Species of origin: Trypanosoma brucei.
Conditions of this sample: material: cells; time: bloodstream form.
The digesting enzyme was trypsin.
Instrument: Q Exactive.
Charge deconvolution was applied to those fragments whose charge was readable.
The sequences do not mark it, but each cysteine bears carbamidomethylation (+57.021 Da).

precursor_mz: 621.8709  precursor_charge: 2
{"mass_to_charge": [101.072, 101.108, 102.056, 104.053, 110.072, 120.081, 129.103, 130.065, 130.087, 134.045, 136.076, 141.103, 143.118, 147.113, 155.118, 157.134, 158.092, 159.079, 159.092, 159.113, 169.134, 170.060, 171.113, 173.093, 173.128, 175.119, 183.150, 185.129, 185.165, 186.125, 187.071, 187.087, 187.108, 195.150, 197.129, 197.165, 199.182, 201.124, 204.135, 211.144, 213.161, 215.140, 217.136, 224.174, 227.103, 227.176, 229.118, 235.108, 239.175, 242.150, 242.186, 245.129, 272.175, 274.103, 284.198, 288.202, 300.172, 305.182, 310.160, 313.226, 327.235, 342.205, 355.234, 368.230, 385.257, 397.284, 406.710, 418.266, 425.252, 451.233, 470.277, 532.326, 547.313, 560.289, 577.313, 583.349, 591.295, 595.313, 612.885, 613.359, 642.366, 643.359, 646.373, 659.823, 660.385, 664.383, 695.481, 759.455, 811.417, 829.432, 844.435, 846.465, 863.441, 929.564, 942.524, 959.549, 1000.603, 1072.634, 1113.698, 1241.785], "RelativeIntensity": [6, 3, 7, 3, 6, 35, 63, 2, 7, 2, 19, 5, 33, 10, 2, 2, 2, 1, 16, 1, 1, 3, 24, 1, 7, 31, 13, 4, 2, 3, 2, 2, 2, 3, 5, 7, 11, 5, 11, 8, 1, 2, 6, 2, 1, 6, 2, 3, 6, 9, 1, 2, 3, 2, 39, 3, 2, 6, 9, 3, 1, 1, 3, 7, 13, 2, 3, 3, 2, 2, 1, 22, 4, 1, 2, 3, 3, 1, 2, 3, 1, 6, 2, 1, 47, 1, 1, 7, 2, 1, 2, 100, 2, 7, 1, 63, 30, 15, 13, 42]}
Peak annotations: 101.072 (imm Q), 120.081 (imm F), 143.118 (a2), 158.092 (y1-NH3), 159.092 (imm W), 171.113 (b2), 175.119 (y1), 183.150 (internal PL-CO), 199.182 (internal II-CO), 211.144 (internal PL), 217.136 (internal FP-CO), 227.176 (internal II), 245.129 (internal FP), 272.175 (internal LW-CO), 284.198 (b3), 288.202 (y2), 300.172 (internal LW), 368.230 (y3-NH3), 385.257 (y3), 397.284 (b4), 532.326 (y4), 613.359 (p-NH3++), 643.359 (y5-NH3), 660.385 (y5), 829.432 (y6-NH3), 846.465 (y6), 942.524 (y7-NH3), 959.549 (y7), 1072.634 (y8)
Best hit: GIILWQFPLR [very high]
Modifications: none | Monoisotopic mass: 1241.7285 Da | Precursor error: -1.0 ppm | Matched intensity: 58% | Bond coverage: 8 of 9 | Organism: Trypanosoma brucei